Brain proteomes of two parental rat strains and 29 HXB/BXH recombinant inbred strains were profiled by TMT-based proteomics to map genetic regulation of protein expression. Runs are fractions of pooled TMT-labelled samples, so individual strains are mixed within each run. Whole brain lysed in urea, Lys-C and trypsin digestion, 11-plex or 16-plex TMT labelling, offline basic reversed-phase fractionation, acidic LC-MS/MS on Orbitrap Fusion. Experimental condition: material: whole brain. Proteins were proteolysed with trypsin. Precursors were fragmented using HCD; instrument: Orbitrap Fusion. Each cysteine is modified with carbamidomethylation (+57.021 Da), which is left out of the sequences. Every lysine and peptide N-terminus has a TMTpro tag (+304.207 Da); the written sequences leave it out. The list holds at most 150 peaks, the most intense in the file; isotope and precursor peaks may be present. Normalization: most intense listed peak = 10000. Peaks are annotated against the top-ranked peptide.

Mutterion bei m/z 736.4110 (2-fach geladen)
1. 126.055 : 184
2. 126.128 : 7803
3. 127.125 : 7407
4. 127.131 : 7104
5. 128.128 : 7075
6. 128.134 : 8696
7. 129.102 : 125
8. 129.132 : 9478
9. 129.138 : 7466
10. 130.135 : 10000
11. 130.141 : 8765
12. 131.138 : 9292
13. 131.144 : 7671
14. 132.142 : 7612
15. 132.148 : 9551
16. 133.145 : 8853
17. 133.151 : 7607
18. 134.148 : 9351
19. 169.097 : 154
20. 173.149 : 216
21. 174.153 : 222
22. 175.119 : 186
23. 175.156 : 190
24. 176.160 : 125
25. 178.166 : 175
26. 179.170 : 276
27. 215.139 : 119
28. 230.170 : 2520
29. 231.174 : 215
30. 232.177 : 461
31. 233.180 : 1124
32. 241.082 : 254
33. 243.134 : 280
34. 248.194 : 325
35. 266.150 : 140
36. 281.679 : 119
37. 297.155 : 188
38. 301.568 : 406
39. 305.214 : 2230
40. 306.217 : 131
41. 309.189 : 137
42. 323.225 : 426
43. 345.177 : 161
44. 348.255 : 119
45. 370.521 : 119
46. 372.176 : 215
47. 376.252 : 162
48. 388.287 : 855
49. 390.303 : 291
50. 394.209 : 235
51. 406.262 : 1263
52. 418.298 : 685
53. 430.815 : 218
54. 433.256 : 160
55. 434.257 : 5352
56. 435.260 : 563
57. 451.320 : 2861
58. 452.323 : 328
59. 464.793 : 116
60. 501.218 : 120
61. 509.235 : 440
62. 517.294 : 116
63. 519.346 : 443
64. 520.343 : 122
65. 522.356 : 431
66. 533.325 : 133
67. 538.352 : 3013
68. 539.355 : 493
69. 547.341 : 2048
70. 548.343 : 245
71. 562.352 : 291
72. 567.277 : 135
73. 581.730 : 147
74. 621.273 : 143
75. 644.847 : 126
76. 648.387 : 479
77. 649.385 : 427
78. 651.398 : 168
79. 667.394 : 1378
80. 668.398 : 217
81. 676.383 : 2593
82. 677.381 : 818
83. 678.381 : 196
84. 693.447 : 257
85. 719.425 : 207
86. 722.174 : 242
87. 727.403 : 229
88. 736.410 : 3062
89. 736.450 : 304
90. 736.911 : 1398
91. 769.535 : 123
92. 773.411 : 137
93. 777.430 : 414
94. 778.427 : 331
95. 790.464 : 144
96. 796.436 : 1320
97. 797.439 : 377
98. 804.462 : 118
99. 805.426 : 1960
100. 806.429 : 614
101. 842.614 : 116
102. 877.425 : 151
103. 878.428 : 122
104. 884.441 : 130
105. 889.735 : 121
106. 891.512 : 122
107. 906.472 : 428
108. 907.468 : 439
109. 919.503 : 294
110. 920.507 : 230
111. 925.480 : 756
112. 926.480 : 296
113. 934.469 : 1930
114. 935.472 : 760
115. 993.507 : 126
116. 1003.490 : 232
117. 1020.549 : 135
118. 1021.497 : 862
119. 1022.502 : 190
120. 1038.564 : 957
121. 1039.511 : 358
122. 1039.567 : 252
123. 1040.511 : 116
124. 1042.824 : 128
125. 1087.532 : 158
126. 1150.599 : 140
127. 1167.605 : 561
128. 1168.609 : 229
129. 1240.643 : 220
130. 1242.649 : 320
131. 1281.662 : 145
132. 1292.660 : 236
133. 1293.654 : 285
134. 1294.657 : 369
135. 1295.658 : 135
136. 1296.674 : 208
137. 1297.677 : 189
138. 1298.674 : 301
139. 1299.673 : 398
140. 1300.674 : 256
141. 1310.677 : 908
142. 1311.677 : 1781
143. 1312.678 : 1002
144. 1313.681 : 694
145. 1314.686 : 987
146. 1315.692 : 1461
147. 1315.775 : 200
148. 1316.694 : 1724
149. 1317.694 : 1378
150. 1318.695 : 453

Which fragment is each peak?
126.128 is reporter ion, 127.125 is reporter ion, 127.131 is reporter ion, 128.128 is reporter ion, 128.134 is reporter ion, 129.132 is reporter ion, 129.138 is reporter ion, 130.135 is reporter ion, 130.141 is reporter ion, 131.138 is reporter ion, 131.144 is reporter ion, 132.142 is reporter ion, 132.148 is reporter ion, 133.145 is reporter ion, 133.151 is reporter ion, 134.148 is reporter ion, 215.139 is internal-LE-CO, 243.134 is internal-LE, 305.214 is cleaved tag, 306.217 is cleaved tag 13C, 372.176 is internal-LEE, 406.262 is a1, 434.257 is b1, 435.260 is b1 13C, 451.320 is y1, 452.323 is y1 13C, 501.218 is internal-LEEE, 519.346 is a2, 520.343 is y2-H2O, 538.352 is y2, 539.355 is y2 13C, 547.341 is b2, 548.343 is b2 13C, 648.387 is a3, 649.385 is y3-H2O, 667.394 is y3, 668.398 is y3 13C, 676.383 is b3, 677.381 is b3 13C, 678.381 is b3 13C2, 727.403 is precursor-H2O++, 736.410 is precursor++, 736.911 is precursor++ 13C, 777.430 is a4, 778.427 is y4-H2O, 796.436 is y4, 797.439 is y4 13C, 805.426 is b4, 806.429 is b4 13C, 906.472 is a5, 907.468 is y5-H2O, 925.480 is y5, 926.480 is y5 13C, 934.469 is b5, 935.472 is b5 13C, 993.507 is a6, 1003.490 is b6-H2O, 1020.549 is y6-H2O, 1021.497 is b6, 1022.502 is b6 13C, 1038.564 is y6, 1039.567 is y6 13C

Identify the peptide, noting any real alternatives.
1. ELEEESK, probability 0.99